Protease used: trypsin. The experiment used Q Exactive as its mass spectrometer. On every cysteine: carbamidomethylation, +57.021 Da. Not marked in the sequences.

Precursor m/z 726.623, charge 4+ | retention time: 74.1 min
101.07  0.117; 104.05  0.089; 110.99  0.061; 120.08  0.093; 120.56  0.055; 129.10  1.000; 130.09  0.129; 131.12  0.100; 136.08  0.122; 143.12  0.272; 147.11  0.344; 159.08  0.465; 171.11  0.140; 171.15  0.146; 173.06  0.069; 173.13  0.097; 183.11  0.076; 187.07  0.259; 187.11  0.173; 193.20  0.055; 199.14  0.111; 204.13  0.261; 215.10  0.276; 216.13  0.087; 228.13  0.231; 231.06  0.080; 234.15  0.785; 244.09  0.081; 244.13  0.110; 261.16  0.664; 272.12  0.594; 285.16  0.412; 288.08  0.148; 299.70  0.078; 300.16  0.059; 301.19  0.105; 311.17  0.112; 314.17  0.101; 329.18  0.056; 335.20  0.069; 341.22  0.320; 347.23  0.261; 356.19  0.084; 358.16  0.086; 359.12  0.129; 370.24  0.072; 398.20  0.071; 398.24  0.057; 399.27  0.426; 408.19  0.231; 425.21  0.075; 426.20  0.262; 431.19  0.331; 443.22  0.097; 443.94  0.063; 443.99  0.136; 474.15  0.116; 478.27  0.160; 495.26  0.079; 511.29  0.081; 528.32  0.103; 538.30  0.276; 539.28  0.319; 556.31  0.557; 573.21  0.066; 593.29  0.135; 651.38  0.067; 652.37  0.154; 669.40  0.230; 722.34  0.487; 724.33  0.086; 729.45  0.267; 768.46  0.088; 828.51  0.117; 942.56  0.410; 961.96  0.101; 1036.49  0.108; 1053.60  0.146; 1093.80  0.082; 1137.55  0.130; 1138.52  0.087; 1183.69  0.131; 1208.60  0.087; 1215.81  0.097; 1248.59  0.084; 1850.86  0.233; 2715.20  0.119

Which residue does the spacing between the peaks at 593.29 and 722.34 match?
That is a gap of 129.05, so it matches glutamate (E) (residue mass 129.04).

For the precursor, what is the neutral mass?
2902.463 Da = 4 × (m/z − 1.00728).

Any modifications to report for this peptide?
No reportable modification.

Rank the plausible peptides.
SAGINLIVVDAGDDVAKQTNSIEDMISK (near certain)

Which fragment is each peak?
| m/z | ion |
|---|---|
| 101.07 | imm(Q) |
| 104.05 | imm(M) |
| 129.10 | y1-H2O |
| 130.09 | y1-NH3 |
| 147.11 | y1 |
| 159.08 | b2 |
| 216.13 | y2-H2O |
| 234.15 | y2 |
| 244.09 | internal DAG |
| 285.16 | internal GIN |
| 288.08 | internal GDD |
| 301.19 | a4 |
| 311.17 | b4-H2O |
| 314.17 | internal VVD |
| 329.18 | b4 |
| 341.22 | internal INL |
| 347.23 | y3 |
| 356.19 | internal AGIN |
| 358.16 | internal IED |
| 359.12 | internal DAGD |
| 425.21 | b5-H2O |
| 426.20 | b5-NH3 |
| 431.19 | internal QTNS |
| 443.22 | b5 |
| 478.27 | y4 |
| 528.32 | a6 |
| 538.30 | b6-H2O |
| 539.28 | b6-NH3 |
| 556.31 | b6 |
| 593.29 | y5 |
| 651.38 | b7-H2O |
| 652.37 | b7-NH3 |
| 669.40 | b7 |
| 722.34 | y6 |
| 768.46 | b8 |
| 1036.49 | y9 |
| 1053.60 | b11 |
| 1137.55 | y10 |
| 1208.60 | b13-NH3 |
| 1248.59 | y11-NH3 |
| 1850.86 | y17 |